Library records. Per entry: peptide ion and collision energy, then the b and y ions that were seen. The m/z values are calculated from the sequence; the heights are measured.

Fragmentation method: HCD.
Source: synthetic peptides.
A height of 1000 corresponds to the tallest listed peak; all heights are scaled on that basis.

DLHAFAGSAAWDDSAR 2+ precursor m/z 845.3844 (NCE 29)
    (175.119;219) y1
    (246.156;19) y2
    (333.188;228) y3
    (366.177;1000) b3
    (400.190;17) b8++
    (437.214;615) b4
    (448.215;174) y4
    (563.242;58) y5
    (584.283;254) b5
    (655.320;161) b6
    (712.341;49) b7
    (722.810;37) b14++
    (731.329;432) y14++
    (749.321;75) y6
    (799.373;37) b8
    (820.358;125) y7
    (870.410;28) b9
    (891.396;93) y8
    (941.448;41) b10
    (978.428;128) y9
    (1035.449;505) y10
    (1106.486;498) y11
    (1127.527;16) b11
    (1242.554;22) b12
    (1253.555;648) y12
    (1324.592;527) y13

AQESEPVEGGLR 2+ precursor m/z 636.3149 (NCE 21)
    (175.119;16) y1
    (200.103;496) b2
    (329.146;264) b3
    (345.224;20) y3
    (364.208;17) y7++
    (402.246;101) y4
    (416.178;83) b4
    (531.289;81) y5
    (536.767;60) y10++
    (545.220;299) b5
    (600.796;55) y11++
    (727.410;1000) y7
    (741.341;19) b7
    (856.452;164) y8
    (870.384;13) b8
    (943.484;396) y9
    (1072.527;655) y10

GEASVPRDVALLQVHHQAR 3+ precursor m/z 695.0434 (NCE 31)
    (175.119;215) y1
    (187.071;373) b2
    (246.156;97) y2
    (256.140;76) y4++
    (258.108;100) b3
    (324.670;423) y5++
    (345.140;83) b4
    (374.204;387) y6++
    (374.215;387) y3
    (438.233;72) y7++
    (491.751;25) b10++
    (494.775;257) y8++
    (511.274;863) y4
    (548.293;148) b11++
    (551.317;70) y9++
    (604.835;80) b12++
    (648.332;1000) y5
    (668.865;37) b13++
    (718.399;28) b14++
    (747.401;567) y6
    (786.928;110) b15++
    (820.461;298) y14++
    (855.458;74) b16++
    (869.995;76) y15++
    (875.459;501) y7
    (911.458;74) b9
    (913.511;175) y16++
    (919.487;105) b17++
    (949.029;277) y17++
    (955.006;85) b18++
    (982.495;388) b10
    (988.544;220) y8
    (1095.579;509) b11
    (1208.663;304) b12
    (1336.722;213) b13
    (1435.790;142) b14

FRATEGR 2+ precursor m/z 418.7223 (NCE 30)
    (175.119;1000) y1
    (232.140;552) y2
    (345.188;64) y6++
    (375.214;136) b3
    (462.231;108) y4
    (533.268;435) y5
    (605.304;296) b5
    (662.326;116) b6

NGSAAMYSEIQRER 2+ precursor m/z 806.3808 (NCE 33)
    (172.072;388) b2
    (175.119;1000) y1
    (259.104;283) b3
    (304.162;239) y2
    (330.141;215) b4
    (401.178;352) b5
    (459.244;56) y7++
    (532.218;79) b6
    (540.775;76) y8++
    (588.321;66) y4
    (606.296;187) y9++
    (641.814;196) y10++
    (677.333;164) y11++
    (695.282;43) b7
    (701.405;349) y5
    (720.849;274) y12++
    (749.359;323) y13++
    (830.448;147) y6
    (917.480;240) y7
    (1080.543;356) y8
    (1211.584;166) y9
    (1282.621;127) y10
    (1308.600;76) b12
    (1437.643;245) b13

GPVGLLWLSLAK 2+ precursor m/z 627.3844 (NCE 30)
    (147.113;71) y1
    (155.081;754) b2
    (218.150;102) y2
    (254.150;211) b3
    (311.171;138) b4
    (331.234;55) y3
    (418.266;238) y4
    (424.255;180) b5
    (531.350;180) y5
    (537.340;108) b6
    (598.874;65) y11++
    (717.429;476) y6
    (723.419;47) b7
    (830.513;571) y7
    (836.503;41) b8
    (923.535;9) b9
    (943.598;188) y8
    (1000.619;1000) y9
    (1099.687;292) y10
    (1107.656;7) b11

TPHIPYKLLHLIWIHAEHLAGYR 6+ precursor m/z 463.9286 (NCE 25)
    (199.108;178) b2
    (290.166;335) y5++
    (336.167;368) b3
    (351.846;138) y9+++
    (358.696;136) y6++
    (395.204;954) y3
    (449.251;198) b4
    (451.567;182) y11+++
    (458.735;353) y8++
    (466.241;1000) y4
    (489.261;246) y12+++
    (526.956;215) y13+++
    (527.265;518) y9++
    (546.303;144) b5
    (572.642;247) y14+++
    (579.325;198) y5
    (610.337;149) y15+++
    (676.847;457) y11++
    (690.730;166) y17+++
    (733.389;169) y12++
    (789.931;172) y13++

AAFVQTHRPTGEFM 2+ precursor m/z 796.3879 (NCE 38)
    (143.081;205) b2
    (150.058;151) y1
    (290.150;1000) b3
    (297.127;231) y2
    (389.218;158) b4
    (456.246;39) b8++
    (538.253;26) y9++
    (555.296;33) b10++
    (618.325;22) b6
    (648.328;43) b12++
    (681.291;180) y6
    (837.392;292) y7
    (911.485;97) b8
    (974.451;479) y8
    (1075.499;615) y9
    (1203.557;645) y10
    (1295.649;55) b12
    (1302.626;269) y11
    (1449.694;50) y12

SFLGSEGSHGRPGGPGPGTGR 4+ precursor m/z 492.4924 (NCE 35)
    (175.119;122) y1
    (235.108;364) b2
    (244.135;60) y5++
    (321.172;47) y7++
    (348.192;16) b3
    (349.683;18) y8++
    (390.210;24) y4
    (401.543;127) y13+++
    (426.720;47) y10++
    (430.553;57) y14+++
    (449.561;228) y15+++
    (475.229;43) b15+++
    (492.575;164) y16+++
    (504.770;35) y11++
    (521.585;415) y17+++
    (533.281;458) y12++
    (540.593;1000) y18+++
    (544.284;51) y6
    (578.287;702) y19+++
    (598.284;17) b20+++
    (601.810;399) y13++
    (606.791;19) b12++
    (641.337;59) y7
    (645.327;210) y14++
    (673.837;667) y15++
    (738.359;165) y16++
    (755.379;34) y9
    (781.875;134) y17++
    (810.385;275) y18++
    (852.432;85) y10

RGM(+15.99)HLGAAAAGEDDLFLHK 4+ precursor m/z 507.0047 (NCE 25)
    (147.113;620) y1
    (249.616;358) b4++
    (284.172;343) y2
    (306.158;438) b5++
    (329.208;232) y5++
    (334.668;349) b6++
    (370.187;366) b7++
    (386.721;129) y6++
    (397.256;311) y3
    (405.706;645) b8++
    (444.235;474) y7++
    (476.743;917) b10++
    (498.224;1000) b4
    (505.253;924) b11++
    (509.932;209) y15+++
    (537.267;319) y9++
    (544.324;921) y4
    (569.775;501) b12++
    (572.785;149) y10++
    (604.630;136) y17+++
    (608.304;323) y11++
    (626.969;237) b18+++
    (627.288;460) b13++
    (643.822;161) y12++
    (657.408;264) y5
    (679.341;267) y13++
    (684.802;984) b14++
    (707.852;814) y14++
    (741.344;141) b15++
    (764.394;135) y15++
    (772.435;297) y6
    (887.462;343) y7
    (1073.526;189) y9

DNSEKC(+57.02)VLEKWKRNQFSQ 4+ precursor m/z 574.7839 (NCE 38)
    (147.076;1000) y1
    (230.077;540) b2
    (234.108;319) y2
    (317.109;99) b3
    (446.152;50) b4
    (547.281;60) y8++
    (558.619;29) b13+++
    (574.247;70) b5
    (596.633;38) b14+++
    (611.328;92) y9++
    (617.661;53) y14+++
    (639.320;51) b15+++
    (675.849;115) y10++
    (732.391;164) y11++
    (734.277;235) b6
    (779.379;75) y6
    (781.926;53) y12++
    (833.346;111) b7
    (861.941;99) y13++
    (907.474;75) y7
    (925.988;44) y14++
    (946.430;33) b8
    (1093.554;57) y8
    (1221.649;24) y9

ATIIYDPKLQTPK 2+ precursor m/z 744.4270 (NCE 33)
    (147.113;69) y1
    (173.092;205) b2
    (244.166;452) y2
    (286.176;375) b3
    (345.213;131) y3
    (357.729;10) y6++
    (399.260;197) b4
    (406.255;319) y7++
    (463.769;39) y8++
    (473.272;104) y4
    (545.301;134) y9++
    (562.324;12) b5
    (586.356;136) y5
    (601.843;179) y10++
    (658.385;109) y11++
    (677.350;21) b6
    (708.909;33) y12++
    (714.451;38) y6
    (811.504;1000) y7
    (902.498;4) b8
    (926.531;251) y8
    (1015.582;18) b9
    (1089.594;464) y9
    (1143.641;19) b10
    (1202.678;188) y10
    (1244.688;21) b11
    (1315.762;33) y11

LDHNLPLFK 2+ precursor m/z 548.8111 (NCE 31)
    (147.113;848) y1
    (229.118;52) b2
    (294.181;468) y2
    (297.156;38) b5++
    (345.682;132) b6++
    (366.177;241) b3
    (434.756;1000) y7++
    (480.220;323) b4
    (492.269;444) y8++
    (504.318;364) y4
    (593.304;432) b5
    (617.402;139) y5
    (690.357;204) b6
    (731.445;292) y6
    (803.441;196) b7
    (868.504;80) y7
    (983.531;107) y8

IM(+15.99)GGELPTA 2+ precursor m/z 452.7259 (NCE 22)
    (191.103;378) y2
    (261.127;132) b2
    (288.155;567) y3
    (504.212;370) b5
    (617.296;1000) b6
    (714.349;93) b7